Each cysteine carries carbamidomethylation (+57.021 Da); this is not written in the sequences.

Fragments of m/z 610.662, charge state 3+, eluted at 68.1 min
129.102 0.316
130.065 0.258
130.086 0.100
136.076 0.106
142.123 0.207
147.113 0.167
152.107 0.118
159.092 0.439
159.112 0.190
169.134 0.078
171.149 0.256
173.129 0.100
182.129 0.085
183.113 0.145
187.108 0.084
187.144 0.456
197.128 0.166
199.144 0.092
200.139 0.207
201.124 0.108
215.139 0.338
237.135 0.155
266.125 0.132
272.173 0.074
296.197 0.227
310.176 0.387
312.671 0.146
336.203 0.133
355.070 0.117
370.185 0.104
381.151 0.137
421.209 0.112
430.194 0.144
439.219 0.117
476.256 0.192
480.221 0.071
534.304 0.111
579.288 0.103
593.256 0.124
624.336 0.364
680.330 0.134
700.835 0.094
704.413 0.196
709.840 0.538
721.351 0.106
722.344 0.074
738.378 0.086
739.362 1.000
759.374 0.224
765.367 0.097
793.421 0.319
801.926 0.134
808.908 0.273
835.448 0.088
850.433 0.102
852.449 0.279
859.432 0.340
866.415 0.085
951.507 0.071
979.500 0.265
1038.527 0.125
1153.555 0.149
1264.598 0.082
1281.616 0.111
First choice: LTVVHQDWLNGKEYK
Match confidence: 0.90
Alternatives: none in contention
Mods: none | Theoretical neutral mass: 1828.9472 Da | Share of listed intensity explained: 40% | Measured neutral mass: 1828.964 Da | Residues whose order the peaks leave open: L1-T2, V3-D7, G11-K12
Matched peaks: 129.102 = y(1)-H2O; 130.086 = y(1)-NH3; 136.076 = imm. Y; 147.113 = y(1); 159.092 = imm. W; 187.144 = a(2); 197.128 = b(2)-H2O; 215.139 = b(2); 296.197 = b(3)-H2O; 310.176 = y(2); 312.671 = y(5)++; 336.203 = int(VVH); 381.151 = int(HQD); 421.209 = y(3)-H2O; 439.219 = y(3); 480.221 = int(VHQD); 624.336 = y(5); 700.835 = y(11)-NH3++; 721.351 = y(6)-NH3; 738.378 = y(6); 793.421 = b(7); 850.433 = y(14)-NH3++; 951.507 = a(8); 979.500 = b(8)

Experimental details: The origin of the sample is Homo sapiens. Note that fragmentation was by HCD.